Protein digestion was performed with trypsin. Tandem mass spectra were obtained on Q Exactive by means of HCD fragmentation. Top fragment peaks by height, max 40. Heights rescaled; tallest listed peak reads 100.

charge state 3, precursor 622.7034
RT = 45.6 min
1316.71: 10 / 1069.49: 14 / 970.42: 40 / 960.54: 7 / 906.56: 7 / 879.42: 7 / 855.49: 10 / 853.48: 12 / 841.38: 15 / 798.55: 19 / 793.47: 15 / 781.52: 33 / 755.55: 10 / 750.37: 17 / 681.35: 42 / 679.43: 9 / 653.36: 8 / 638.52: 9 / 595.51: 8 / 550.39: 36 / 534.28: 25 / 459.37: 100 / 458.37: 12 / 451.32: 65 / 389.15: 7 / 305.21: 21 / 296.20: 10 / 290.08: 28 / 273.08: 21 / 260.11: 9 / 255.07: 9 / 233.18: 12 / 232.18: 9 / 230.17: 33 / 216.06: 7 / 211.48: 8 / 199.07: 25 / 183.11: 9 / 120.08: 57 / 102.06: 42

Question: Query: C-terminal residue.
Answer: Lysine, K.

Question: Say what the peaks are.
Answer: [(451.32, "y1 +K[TMTpro]"), (550.39, "y2 +V"), (679.43, "y3 +E"), (793.47, "y4 +N"), (906.56, "y5 +I"), (960.54, "b5"), (1316.71, "b8 +INE"), (102.06, "imm. E"), (305.21, "cleaved tag")]

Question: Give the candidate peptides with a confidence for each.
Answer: [TMTpro]-RLQEEINEVK[TMTpro] [confident, 99%]

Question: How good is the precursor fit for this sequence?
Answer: Error in ppm: +0.9 (calculated m/z 622.7029).

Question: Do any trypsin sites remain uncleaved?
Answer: Yes, 1; the enzyme did not cut after R1.

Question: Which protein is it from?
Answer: Inhibitor of nuclear factor kappa-B kinase-interacting protein (IKBIP, Q70UQ0), residues 121 to 130.